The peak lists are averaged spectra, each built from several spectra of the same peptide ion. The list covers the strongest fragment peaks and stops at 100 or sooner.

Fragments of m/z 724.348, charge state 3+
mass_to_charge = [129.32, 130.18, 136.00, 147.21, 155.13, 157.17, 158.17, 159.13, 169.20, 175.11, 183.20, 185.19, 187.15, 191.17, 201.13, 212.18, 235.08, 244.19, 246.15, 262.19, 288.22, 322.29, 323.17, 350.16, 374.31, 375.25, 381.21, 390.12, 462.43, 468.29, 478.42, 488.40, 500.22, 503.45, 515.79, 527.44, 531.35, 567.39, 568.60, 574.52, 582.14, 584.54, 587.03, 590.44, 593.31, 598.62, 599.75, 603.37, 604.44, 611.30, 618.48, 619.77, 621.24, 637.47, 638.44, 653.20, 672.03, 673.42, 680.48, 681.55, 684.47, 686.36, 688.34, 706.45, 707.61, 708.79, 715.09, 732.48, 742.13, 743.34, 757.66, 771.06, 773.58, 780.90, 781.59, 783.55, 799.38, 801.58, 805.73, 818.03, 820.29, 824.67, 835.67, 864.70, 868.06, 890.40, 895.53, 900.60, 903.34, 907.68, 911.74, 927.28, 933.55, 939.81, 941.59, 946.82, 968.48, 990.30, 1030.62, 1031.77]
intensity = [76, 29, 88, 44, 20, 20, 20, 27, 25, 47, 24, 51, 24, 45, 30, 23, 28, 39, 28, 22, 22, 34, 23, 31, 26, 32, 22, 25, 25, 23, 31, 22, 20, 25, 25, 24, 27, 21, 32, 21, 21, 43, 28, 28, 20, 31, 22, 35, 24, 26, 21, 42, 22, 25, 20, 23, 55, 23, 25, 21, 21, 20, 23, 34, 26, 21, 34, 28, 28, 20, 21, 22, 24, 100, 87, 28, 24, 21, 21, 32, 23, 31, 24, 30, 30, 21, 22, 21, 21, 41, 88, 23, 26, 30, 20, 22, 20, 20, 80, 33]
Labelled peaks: 780.90 = y15++, 136.00 = imm(Y), 911.74 = y18++, 1030.62 = y10, 175.11 = y1, 584.54 = y11++, 619.77 = y12++ or b11++, 322.29 = a2, 1031.77 = y10 iso1, 375.25 = y3-H2O or y7++, 350.16 = b2, 824.67 = y16++, 868.06 = y17++, 246.15 = y2, 159.13 = imm(W), 933.55 = y9 or b8, 515.79 = y10++
Ranking:
* YWSSSPPQAHPPSSTAPFAR [high, 99%]
Mods: none
Intensity explained: 26%
Order not shown by the fragments: Y1-W2, P6-A9, P11-F18

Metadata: Organism of origin: Zea mays. Note that fragmentation was by HCD. Fragment tolerance: 0.5 m/z.